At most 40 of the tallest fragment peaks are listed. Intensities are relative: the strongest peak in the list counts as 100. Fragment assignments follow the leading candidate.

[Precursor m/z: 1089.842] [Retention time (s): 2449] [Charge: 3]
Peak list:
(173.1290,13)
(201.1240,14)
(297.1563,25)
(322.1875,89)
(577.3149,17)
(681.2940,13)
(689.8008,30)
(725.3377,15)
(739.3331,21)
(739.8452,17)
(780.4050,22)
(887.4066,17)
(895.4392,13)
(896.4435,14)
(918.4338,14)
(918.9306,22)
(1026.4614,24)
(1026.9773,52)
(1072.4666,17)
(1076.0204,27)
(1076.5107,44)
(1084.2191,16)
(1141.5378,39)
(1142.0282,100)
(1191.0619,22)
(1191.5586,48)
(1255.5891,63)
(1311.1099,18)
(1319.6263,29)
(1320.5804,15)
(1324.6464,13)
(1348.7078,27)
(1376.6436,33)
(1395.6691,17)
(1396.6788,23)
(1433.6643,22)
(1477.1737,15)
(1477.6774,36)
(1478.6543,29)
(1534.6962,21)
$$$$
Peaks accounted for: y2 +FR (322.1875), y6 (780.4050), y7 +D (895.4392), y15²⁺ (918.4338), y17²⁺ +TD (1026.4614), y18²⁺ +V (1076.0204), y19²⁺ +M (1141.5378), y20²⁺ +V (1191.0619), b2 +VT (201.1240), a2 (173.1290), y7 iso1 (896.4435), y15²⁺ iso1 (918.9306), y20²⁺ iso1 (1191.5586)
Sequence: VTDSNNQQVMVTDRGTMFGYQDMIVDFR
Match probability: 0.90
Cleavages seen: 9 of 27 | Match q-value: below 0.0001 | Observed mass: 3266.504 Da | Residues the ladder does not order: V1-T2, D3-Q8, T12-D13, R14-Q21, M23-D26, F27-R28

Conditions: Organisms in this study: Cellulophaga lytica and Pseudosulfitobacter pseudonitzschiae. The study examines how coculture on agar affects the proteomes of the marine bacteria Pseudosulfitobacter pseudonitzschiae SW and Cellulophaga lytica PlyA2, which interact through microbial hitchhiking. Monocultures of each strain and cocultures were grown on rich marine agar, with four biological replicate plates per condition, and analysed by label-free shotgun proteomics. Conditions of this sample: material: cells from agar colonies; medium: RMAR agar (1.2% agar). Proteolytic enzyme: trypsin. Which instrument and fragmentation? Orbitrap Exploris 480 and HCD.